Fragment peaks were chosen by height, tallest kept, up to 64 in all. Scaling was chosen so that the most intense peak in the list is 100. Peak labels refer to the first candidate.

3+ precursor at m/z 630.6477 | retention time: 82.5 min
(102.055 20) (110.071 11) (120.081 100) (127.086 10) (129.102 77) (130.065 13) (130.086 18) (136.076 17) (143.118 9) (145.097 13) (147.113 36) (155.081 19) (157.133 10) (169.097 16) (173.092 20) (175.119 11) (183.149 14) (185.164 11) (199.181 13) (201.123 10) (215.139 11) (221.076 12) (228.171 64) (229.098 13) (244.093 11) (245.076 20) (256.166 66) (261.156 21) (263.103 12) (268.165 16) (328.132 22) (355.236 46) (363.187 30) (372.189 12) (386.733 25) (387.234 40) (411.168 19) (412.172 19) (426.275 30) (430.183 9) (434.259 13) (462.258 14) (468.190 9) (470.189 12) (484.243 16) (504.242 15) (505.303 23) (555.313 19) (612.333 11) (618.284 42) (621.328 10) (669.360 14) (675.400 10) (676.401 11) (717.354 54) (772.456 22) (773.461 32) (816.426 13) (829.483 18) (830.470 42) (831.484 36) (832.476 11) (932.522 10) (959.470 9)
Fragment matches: y1 +K at 147.113 | y2 +N at 261.156 | y4 +NE at 504.242 | y5 +N at 618.284 | y6 +V at 717.354 | y8 +EI at 959.470 | b2 +[+57.0215]-VV at 256.166 | b3 +V at 355.236 | b4 +A at 426.275 | b5 +E at 555.313 | b6 +N at 669.360 | b7 +F at 816.426 | y1-NH3 at 130.086 | y3-H2O at 372.189 | a1 at 129.102 | a2 at 228.171 | int EN at 244.093 | int DE at 245.076 | int FD at 263.103 | Imm-E at 102.055 | Imm-F at 120.081
Ranking:
  [+57.0215]-VVVAENFDEIVNNENK	75%

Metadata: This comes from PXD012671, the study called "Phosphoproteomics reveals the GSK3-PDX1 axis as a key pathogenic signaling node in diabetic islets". Species listed for the study: Homo sapiens and Mus musculus. The study maps proteome and phosphoproteome remodeling in pancreatic islets of obese diabetic mice versus controls and in human islets chronically exposed to high glucose, to identify signaling nodes such as GSK3-PDX1 that control insulin secretion. Only one human islet run is present here. Proteins were digested with trypsin. Note that the data were acquired on Q Exactive with HCD fragmentation.